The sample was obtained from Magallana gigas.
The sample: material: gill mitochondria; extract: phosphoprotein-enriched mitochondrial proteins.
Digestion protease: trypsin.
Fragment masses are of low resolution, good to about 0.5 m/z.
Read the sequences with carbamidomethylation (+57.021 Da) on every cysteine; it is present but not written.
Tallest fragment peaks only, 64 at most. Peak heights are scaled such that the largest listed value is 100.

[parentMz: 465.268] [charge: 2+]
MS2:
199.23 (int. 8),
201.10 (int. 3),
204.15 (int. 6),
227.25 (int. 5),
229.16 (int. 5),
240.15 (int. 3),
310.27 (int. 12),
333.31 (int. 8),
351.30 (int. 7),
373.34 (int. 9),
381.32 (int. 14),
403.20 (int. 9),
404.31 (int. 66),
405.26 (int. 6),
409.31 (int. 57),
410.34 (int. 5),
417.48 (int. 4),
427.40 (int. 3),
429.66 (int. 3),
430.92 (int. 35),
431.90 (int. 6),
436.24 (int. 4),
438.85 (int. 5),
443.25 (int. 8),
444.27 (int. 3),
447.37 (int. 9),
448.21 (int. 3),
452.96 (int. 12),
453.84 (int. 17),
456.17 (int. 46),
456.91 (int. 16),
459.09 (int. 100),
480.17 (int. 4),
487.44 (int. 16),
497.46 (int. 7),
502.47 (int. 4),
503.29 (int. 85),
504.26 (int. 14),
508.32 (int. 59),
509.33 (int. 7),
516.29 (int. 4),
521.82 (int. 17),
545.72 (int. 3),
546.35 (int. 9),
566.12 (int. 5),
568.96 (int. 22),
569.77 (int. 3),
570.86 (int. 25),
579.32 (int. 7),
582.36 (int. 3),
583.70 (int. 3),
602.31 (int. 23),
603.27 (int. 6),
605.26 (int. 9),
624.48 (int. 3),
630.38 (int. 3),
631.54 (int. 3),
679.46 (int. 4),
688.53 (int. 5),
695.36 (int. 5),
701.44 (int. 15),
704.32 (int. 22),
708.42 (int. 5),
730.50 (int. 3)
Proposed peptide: EVVVVAEGK
How sure: 99%
Close rivals: none close
Matched intensity: 49% | Order not shown by the fragments: E1-V2, G8-K9
Assignments: 204.15 = y2, 333.31 = y3, 404.31 = y4, 503.29 = y5, 602.31 = y6, 701.44 = y7, 229.16 = b2, 427.40 = b4, 310.27 = b3-H2O, 409.31 = b4-H2O, 508.32 = b5-H2O, 579.32 = b6-H2O, 708.42 = b7-H2O, 201.10 = a2, 456.17 = precursor-H2O²⁺, 405.26 = y4 isotope, 410.34 = b4-H2O isotope, 504.26 = y5 isotope, 509.33 = b5-H2O isotope, 603.27 = y6 isotope